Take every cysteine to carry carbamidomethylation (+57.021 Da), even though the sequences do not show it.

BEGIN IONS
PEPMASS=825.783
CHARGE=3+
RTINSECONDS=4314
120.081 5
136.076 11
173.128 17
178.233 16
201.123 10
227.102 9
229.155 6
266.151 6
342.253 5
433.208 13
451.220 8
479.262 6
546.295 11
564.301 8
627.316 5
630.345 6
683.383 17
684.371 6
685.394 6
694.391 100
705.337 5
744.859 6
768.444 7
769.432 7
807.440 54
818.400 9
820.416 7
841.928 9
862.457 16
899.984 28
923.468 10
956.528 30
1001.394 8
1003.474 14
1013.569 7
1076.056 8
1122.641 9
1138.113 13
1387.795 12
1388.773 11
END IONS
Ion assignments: 694.391 = y14++ | 807.440 = y16++ | 956.528 = y19++ | 899.984 = y18++ | 173.128 = a2 | 683.383 = y6 | 862.457 = b8 | 433.208 = b4-H2O | 1138.113 = y22++ | 1387.795 = y14 | 546.295 = b5-H2O | 136.076 = Imm-Y | 201.123 = b2 | 227.102 = PE internal | 1122.641 = y11 | 451.220 = b4 | 564.301 = b5 | 266.151 = PPA internal | 685.394 = y14-H2O++
Best match: SISYLLGQPEPPAPGTALPAPDRK
ID confidence: 90%
Modifications: none
Chemical formula: C112H179N29O34
Intensity explained: 70%
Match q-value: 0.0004
Neutral mass: 2474.327 Da
Order taken from the database: S1-I2, S3-Y4, G7-Q8, P9-E10, P11-A13, P14-L18, P19-K24

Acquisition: Cleavage enzyme: trypsin. The measurements used Orbitrap Fusion Lumos as the mass spectrometer and HCD for fragmentation.